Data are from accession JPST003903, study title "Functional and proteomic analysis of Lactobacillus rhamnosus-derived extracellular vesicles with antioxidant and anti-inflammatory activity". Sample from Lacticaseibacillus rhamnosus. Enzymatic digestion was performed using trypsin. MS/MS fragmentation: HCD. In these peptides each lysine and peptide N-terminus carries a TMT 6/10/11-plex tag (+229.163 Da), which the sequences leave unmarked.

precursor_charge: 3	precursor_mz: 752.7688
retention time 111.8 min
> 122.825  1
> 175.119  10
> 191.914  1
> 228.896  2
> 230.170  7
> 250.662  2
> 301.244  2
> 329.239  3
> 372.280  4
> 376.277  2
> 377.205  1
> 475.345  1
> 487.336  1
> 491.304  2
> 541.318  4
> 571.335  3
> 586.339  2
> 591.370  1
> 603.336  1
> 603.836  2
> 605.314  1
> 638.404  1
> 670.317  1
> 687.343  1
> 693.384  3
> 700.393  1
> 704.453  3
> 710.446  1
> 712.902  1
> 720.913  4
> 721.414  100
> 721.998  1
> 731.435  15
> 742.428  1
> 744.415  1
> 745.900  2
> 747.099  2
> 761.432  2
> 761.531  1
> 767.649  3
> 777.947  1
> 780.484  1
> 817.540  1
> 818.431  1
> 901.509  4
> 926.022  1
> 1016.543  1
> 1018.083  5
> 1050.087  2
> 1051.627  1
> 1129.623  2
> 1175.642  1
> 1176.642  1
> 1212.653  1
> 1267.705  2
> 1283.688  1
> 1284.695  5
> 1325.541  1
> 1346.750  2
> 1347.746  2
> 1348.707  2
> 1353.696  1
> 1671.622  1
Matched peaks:
376.277,y1 +K
475.345,y2 +V
638.404,y3 +Y
780.484,y5 +AA
1051.627,y8 +ASI
586.339,b4
603.336,b7++ +KM(ox)D
731.435,parent-CH4SO+++
747.099,parent-NH3+++
230.170,cleaved tag
603.836,b7++ iso1
Rank 1: LAGDKM(ox)DASIAAYVK (0.90)
Modifications: oxidation on M6
Elemental formula: C92[13C]12H173N20[15N]3O29S
Bond coverage: 6 of 14
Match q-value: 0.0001
Source protein: Cell shape-determining protein MreB (mreB, A0A0E3CNI2)
Position in protein: 176-190
Taxon: Lacticaseibacillus rhamnosus
Precursor neutral mass: 2255.285 Da
Probably co-isolated: VYVILPATNER (2+), giving y1 175.119, b3 591.370, y6 687.343, b4 704.453, b5 817.540, y10 1175.642